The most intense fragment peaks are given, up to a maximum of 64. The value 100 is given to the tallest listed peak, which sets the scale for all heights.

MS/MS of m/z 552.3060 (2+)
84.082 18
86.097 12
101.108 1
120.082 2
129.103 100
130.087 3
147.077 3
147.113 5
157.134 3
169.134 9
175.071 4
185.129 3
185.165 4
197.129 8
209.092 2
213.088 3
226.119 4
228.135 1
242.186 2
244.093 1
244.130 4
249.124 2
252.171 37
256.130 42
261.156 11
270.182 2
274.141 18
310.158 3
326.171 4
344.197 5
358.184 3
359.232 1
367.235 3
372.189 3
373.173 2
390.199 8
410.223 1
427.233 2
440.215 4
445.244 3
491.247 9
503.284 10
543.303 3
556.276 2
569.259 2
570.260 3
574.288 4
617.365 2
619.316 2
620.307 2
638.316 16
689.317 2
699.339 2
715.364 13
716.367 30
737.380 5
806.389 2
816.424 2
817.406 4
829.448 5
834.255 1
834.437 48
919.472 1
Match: (fo)-IKPVFTENK
Conf.: 0.85
Other possibilities: none
Theoretical neutral mass: 1102.6023 Da
Error: -4.4 ppm
Intensity explained: 61%
Source protein: Biotin carboxylase (SMACR_09567, A0A8S8ZG96)
Protein positions: 1328-1336
Taxon: Sordaria macrospora
Fragment assignments:
- 84.08: imm(K-NH3)
- 86.10: imm(L/I)
- 101.11: imm(K)
- 120.08: imm(F)
- 129.10: y1-H2O
- 130.09: y1-NH3
- 147.11: y1
- 242.19: a2
- 244.13: y2-NH3
- 252.17: b2-H2O
- 261.16: y2
- 270.18: b2
- 344.20: int PVF
- 367.24: b3
- 372.19: y3-H2O
- 373.17: y3-NH3
- 390.20: y3
- 445.24: int PVFT
- 491.25: y4
- 543.30: prec-H2O++
- 574.29: int PVFTE
- 620.31: y5-H2O
- 638.32: y5
- 737.38: y6
- 816.42: y7-H2O
- 817.41: y7-NH3
- 834.44: y7

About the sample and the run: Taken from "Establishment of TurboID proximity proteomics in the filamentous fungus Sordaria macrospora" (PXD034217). The material is from Sordaria macrospora. Sample details: material: mycelium; medium: Sordaria Westergaard's medium with 50 nM biotin and 40 mg/L arginine; time: 4 days growth; treatment: biotin boost 10 µM, 30 min; extract: biotin affinity purification (Strep-Tactin). Protease: trypsin. Tandem mass spectra were obtained on Q Exactive HF. Multiply charged fragments may be listed at their singly charged m/z, since the data were charge-deconvoluted.